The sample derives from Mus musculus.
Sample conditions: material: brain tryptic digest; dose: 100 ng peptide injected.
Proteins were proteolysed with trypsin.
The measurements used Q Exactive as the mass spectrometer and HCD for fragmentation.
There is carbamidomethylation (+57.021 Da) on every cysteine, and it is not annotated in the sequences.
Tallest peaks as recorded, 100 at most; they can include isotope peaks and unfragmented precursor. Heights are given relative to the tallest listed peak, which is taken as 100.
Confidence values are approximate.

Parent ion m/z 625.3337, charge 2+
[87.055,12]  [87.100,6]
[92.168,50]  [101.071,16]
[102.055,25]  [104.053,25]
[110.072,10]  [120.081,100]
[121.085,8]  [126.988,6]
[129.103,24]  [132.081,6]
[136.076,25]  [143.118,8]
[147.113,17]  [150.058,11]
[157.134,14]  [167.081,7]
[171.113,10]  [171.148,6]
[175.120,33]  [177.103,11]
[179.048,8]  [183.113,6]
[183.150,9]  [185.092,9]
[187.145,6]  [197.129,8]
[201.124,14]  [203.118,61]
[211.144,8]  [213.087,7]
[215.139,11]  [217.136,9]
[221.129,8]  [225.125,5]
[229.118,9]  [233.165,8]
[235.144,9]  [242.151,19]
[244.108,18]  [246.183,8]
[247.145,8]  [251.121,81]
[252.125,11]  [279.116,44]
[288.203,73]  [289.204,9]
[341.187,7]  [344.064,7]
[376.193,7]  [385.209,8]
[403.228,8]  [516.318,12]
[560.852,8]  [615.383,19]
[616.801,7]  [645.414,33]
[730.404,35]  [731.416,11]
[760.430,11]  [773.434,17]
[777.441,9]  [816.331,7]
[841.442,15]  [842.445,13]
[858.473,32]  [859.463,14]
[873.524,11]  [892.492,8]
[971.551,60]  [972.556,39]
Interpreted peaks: immonium Q (101.07) | immonium M (104.05) | immonium F (120.08) | immonium F 13C (121.09) | y1 (175.12) | internal-LD-28 (201.12) | internal-LD (229.12) | internal-LQ (242.15) | a2 (251.12) | a2 13C (252.13) | b2 (279.12) | y2 (288.20) | y2 13C (289.20) | y3 (403.23) | y4 (516.32) | y5 (615.38) | y6 (730.40) | y7-17 (841.44) | y7-17 13C (842.45) | y7 (858.47) | y8 (971.55) | y8 13C (972.56)
Top candidate: FMLQDVLDLR
How sure: 65%
Not ruled out: FMLQDVIDLR (35%)